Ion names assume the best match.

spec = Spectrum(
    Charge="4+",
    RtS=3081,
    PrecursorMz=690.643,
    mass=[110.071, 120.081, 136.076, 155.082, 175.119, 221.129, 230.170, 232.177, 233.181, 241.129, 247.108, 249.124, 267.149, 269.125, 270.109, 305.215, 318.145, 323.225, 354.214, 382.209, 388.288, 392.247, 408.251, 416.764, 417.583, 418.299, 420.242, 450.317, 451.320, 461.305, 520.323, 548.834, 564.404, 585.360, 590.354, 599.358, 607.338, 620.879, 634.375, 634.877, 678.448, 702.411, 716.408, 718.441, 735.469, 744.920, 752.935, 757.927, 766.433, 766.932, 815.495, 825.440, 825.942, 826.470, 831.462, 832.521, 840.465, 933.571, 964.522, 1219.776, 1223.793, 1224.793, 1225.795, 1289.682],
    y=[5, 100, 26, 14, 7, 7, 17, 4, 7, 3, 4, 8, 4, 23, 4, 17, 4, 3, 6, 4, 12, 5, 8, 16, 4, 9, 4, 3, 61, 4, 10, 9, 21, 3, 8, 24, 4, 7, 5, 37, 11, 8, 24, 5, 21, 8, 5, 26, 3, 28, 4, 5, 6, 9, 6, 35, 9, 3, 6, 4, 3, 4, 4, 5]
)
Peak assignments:
451.320  y1
564.404  y2
678.448  y3
735.469  y4
832.521  y5
416.764  y5^2
933.571  y6
392.247  b1
607.338  b3
520.323  b4^2
548.834  b5^2
599.358  b6^2
634.877  b7^2
716.408  b8^2
766.932  b9^2
840.465  b10^2
964.522  b12^2
718.441  y4-17
815.495  y5-17
408.251  y5-17^2
590.354  b6-18^2
757.927  b9-18^2
831.462  b10-18^2
155.082  int PG
221.129  int TF-28
249.124  int TF
269.125  int PGN
382.209  int PGNL
120.081  Imm-F
136.076  Imm-Y
305.215  intact tag
Putative peptide: (tmtpro)-STNK(tmtpro)GTAYTFFTPGNLK(tmtpro) 99%
Chemical formula: C108[13C]21H202N24[15N]6O35
Calculated monoisotopic mass: 2758.5476 Da
Matched intensity: 76%
Protein match: Probable ATP-dependent RNA helicase DDX17 (DDX17, Q92841)
Location: 512-528
Taxon: Homo sapiens
Measured neutral mass: 2758.543 Da

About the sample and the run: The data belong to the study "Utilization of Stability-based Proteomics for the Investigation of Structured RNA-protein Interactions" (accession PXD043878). Sample origin: Homo sapiens. The enzyme used for digestion was trypsin. Mass spectrometer Orbitrap Exploris 480, fragmentation HCD.